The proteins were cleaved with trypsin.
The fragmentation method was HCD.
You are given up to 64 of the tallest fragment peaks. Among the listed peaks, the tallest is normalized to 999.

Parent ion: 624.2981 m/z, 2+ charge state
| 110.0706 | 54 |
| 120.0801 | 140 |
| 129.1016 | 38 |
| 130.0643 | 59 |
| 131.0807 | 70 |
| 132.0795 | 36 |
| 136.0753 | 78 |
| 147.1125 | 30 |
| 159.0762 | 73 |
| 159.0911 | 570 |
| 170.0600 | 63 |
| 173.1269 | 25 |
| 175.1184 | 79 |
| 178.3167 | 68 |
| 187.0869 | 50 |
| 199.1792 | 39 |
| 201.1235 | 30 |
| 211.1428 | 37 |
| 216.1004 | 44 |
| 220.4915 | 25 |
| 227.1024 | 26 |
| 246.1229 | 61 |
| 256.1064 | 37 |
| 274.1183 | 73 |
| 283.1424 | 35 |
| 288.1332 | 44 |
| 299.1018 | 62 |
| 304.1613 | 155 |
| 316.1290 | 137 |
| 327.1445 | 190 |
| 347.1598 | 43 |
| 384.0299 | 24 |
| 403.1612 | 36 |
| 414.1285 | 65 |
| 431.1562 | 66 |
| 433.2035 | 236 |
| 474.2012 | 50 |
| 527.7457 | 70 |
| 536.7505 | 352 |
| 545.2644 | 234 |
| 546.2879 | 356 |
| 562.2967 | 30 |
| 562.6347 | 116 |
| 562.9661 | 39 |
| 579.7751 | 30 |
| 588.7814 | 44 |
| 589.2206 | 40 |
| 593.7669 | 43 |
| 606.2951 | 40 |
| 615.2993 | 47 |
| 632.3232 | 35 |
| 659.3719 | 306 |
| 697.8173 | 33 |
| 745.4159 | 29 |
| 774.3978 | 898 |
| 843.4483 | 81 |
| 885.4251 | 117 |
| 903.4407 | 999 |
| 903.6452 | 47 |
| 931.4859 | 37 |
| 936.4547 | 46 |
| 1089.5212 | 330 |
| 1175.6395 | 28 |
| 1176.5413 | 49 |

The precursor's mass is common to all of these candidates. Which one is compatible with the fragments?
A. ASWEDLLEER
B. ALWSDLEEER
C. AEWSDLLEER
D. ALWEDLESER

A, ASWEDLLEER. Match counts for b and y ions: 14 for A, 5 for B, 10 for C and 4 for D.

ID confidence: high, 99%
Fragment matches: 175.1184 [y1], 304.1613 [y2], 433.2035 [y3], 546.2879 [y4], 659.3719 [y5], 774.3978 [y6], 903.4407 [y7], 1089.5212 [y8], 545.2644 [y8 2+], 1176.5413 [y9], 588.7814 [y9 2+], 159.0762 [b2], 474.2012 [b4], 589.2206 [b5], 885.4251 [y7-H2O], 536.7505 [y8-NH3 2+], 579.7751 [y9-H2O 2+], 327.1445 [b3-H2O], 131.0807 [a2], 246.1229 [internal-SW-CO], 256.1064 [internal-SW-H2O], 274.1183 [internal-SW], 288.1332 [internal-WE-CO], 316.1290 [internal-WE], 403.1612 [internal-SWE], 431.1562 [internal-WED], 159.0911 [immonium W]